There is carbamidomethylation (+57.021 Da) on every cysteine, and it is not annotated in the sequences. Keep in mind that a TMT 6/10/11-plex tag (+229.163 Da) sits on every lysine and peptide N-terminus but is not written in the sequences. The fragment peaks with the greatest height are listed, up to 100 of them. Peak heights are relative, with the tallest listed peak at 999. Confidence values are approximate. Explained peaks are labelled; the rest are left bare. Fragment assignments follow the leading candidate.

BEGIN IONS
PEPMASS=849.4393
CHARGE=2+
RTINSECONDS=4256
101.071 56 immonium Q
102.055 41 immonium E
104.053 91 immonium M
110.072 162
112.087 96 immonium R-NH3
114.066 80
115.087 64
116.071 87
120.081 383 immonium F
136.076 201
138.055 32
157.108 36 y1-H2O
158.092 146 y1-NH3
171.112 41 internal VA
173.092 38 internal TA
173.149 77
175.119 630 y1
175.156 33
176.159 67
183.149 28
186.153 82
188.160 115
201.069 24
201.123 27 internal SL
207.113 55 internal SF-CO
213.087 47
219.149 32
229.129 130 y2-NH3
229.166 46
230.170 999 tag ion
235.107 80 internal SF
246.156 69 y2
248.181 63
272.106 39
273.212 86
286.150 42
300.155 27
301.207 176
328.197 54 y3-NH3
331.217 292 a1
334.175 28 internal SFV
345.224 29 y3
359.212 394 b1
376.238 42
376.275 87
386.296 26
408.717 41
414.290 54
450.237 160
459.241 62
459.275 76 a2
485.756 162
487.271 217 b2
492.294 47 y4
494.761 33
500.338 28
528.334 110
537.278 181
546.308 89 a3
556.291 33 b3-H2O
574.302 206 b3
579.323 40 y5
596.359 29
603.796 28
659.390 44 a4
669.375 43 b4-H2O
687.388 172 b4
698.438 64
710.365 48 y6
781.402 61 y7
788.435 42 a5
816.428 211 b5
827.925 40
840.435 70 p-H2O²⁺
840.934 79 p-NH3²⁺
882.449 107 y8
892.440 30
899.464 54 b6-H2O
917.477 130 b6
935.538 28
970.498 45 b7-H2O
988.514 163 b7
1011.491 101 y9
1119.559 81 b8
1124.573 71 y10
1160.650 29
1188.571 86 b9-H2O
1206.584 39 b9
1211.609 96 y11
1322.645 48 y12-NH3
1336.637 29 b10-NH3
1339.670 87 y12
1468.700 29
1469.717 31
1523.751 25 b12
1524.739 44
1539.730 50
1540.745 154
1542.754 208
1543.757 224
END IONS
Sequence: Q(+0.98)QSLETAMSFVAR 0.99
Calculated monoisotopic mass: 1696.8657 Da
Cleavages seen: 12 of 12
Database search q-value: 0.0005
Species: Homo sapiens
Precursor neutral mass: 1696.864 Da
Residues the ladder does not order: none

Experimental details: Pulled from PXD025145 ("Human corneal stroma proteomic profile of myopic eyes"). Sample: Homo sapiens. Peptides were generated by digestion with trypsin. Spectra were recorded on Q Exactive using HCD fragmentation.